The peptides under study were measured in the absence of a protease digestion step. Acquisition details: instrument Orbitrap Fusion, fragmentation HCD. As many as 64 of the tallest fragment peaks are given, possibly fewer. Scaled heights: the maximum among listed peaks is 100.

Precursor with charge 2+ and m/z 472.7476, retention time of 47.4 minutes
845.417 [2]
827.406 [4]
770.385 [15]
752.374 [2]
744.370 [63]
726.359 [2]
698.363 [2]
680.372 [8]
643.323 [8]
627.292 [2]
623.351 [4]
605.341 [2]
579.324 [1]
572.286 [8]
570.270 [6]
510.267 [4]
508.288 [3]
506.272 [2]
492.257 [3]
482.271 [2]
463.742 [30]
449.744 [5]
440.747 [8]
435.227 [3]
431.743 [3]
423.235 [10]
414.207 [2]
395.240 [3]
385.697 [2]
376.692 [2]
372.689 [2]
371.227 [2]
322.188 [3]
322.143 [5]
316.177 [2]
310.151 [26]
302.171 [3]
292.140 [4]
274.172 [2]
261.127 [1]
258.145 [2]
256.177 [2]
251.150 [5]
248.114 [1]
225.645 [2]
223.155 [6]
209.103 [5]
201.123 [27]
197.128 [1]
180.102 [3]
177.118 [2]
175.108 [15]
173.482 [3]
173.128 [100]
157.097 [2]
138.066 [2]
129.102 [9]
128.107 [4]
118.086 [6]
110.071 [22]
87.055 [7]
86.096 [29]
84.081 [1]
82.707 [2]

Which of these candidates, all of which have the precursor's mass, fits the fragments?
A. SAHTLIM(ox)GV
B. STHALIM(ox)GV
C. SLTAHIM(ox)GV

Option C, SLTAHIM(ox)GV. b and y ions matched: 10 for A, 10 for B and 16 for C.

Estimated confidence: 99%
Peak labels:
m/z 86.096: imm. L/I
m/z 110.071: imm. H
m/z 118.086: y1+
m/z 157.097: y2-H2O+
m/z 173.128: a2+
m/z 175.108: y2+
m/z 201.123: b2+
m/z 209.103: int. AH
m/z 223.155: int. HI-CO
m/z 251.150: int. HI
m/z 258.145: y3-CH4SO+
m/z 261.127: int. IM(ox)
m/z 292.140: int. TAH-H2O
m/z 302.171: b3+
m/z 310.151: int. TAH
m/z 322.143: y3+
m/z 322.188: int. AHI
m/z 371.227: y4-CH4SO+
m/z 372.689: y7++
m/z 376.692: b7-H2O++
m/z 385.697: b7++
m/z 414.207: b8++
m/z 423.235: int. LTAH
m/z 435.227: y4+
m/z 440.747: prec-CH4SO++
m/z 463.742: prec-H2O++
m/z 482.271: a5+
m/z 492.257: b5-H2O+
m/z 508.288: y5-CH4SO+
m/z 510.267: b5+
m/z 572.286: y5+
m/z 579.324: y6-CH4SO+
m/z 605.341: b6-H2O+
m/z 623.351: b6+
m/z 643.323: y6+
m/z 680.372: y7-CH4SO+
m/z 726.359: y7-H2O+
m/z 744.370: y7+
m/z 752.374: b7-H2O+
m/z 770.385: b7+
m/z 827.406: b8+